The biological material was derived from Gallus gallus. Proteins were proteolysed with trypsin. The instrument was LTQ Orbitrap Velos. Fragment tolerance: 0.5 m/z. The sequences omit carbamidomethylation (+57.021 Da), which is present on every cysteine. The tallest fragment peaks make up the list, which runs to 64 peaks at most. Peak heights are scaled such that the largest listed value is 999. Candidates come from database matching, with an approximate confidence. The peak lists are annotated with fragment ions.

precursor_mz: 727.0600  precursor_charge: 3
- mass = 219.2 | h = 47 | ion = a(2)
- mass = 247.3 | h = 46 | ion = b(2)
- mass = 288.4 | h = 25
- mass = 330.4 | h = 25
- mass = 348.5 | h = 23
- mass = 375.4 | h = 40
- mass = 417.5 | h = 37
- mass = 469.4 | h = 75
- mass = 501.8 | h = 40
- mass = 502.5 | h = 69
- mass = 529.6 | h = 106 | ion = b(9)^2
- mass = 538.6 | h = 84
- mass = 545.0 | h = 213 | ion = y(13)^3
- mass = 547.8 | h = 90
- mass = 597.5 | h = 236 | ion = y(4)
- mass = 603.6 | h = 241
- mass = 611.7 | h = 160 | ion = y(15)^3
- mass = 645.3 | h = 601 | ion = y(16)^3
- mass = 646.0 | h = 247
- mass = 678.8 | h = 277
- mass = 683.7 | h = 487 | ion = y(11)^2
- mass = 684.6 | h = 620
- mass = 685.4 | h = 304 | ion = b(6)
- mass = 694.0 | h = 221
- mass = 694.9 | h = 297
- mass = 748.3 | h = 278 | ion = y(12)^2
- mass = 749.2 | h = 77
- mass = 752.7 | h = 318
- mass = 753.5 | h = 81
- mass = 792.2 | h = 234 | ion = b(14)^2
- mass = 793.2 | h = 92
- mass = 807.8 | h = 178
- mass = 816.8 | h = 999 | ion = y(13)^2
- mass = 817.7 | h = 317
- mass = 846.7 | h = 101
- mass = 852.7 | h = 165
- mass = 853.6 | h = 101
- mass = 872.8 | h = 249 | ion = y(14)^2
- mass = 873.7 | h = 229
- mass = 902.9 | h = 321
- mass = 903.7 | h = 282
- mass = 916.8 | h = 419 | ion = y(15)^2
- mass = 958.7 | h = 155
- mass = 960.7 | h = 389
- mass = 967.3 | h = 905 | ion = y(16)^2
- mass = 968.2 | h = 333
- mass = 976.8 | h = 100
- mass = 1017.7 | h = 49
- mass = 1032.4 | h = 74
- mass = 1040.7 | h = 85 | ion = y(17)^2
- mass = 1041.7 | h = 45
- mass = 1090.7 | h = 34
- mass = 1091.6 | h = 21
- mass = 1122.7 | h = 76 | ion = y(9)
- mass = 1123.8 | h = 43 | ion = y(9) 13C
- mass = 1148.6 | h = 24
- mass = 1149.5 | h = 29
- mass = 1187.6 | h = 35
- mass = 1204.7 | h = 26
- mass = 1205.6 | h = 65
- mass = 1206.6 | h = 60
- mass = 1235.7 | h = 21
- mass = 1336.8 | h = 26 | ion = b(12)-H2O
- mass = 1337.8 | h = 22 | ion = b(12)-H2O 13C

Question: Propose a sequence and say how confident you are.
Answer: VFTSLHESRPLSLDFFRK (99%)

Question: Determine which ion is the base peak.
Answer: At m/z 816.8 the ion is y(13)^2, which denotes the last 13 residues (HESRPLSLDFFRK), charge 2+.

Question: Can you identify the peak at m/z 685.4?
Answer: The signal at m/z 685.4 is annotated b(6): the first 6 residues (VFTSLH), charge 1+.

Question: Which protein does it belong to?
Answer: UTP6, small subunit processome component (UTP6, A0A8V1AL12), residues 496 to 513; the same sequence is also encoded elsewhere (other genes: 1).